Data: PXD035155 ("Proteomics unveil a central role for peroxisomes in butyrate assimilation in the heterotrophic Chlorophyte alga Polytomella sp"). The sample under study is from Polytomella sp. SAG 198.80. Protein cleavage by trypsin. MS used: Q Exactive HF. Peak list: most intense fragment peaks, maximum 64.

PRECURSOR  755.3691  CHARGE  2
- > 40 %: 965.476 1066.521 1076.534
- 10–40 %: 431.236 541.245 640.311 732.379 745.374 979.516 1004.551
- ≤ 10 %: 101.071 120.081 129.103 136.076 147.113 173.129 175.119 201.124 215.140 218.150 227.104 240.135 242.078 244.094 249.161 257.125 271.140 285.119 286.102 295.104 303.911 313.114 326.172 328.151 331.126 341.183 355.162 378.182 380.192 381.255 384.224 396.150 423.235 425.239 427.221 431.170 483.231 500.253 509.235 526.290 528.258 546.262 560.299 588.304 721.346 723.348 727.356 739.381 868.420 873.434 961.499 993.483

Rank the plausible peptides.
ADGSITPEVVYC(+57.02)AK, probability 99%

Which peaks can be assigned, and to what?
y1-H2O (129.103) | imm(Y) (136.076) | y1 (147.113) | y2-NH3 (201.124) | y2 (218.150) | b3 (244.094) | b4-H2O (313.114) | int. PEV (326.172) | int. TPE (328.151) | b4 (331.126) | y3 (378.182) | int. PEVV (425.239) | int. TPEV (427.221) | y4 (541.245) | int. PEVVY (588.304) | y5 (640.311) | y6 (739.381) | y7 (868.420) | y8 (965.476) | y9 (1066.521)

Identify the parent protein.
Histidinol dehydrogenase, chloroplastic (PPAR00522_LOCUS14327, A0A7S0V3R9, Polytomella parva), residues 201 to 214.

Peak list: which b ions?
b3 and b4.

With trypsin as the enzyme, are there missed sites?
No, none.

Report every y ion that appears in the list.
y1, y2, y3, y4, y5, y6, y7, y8 and y9.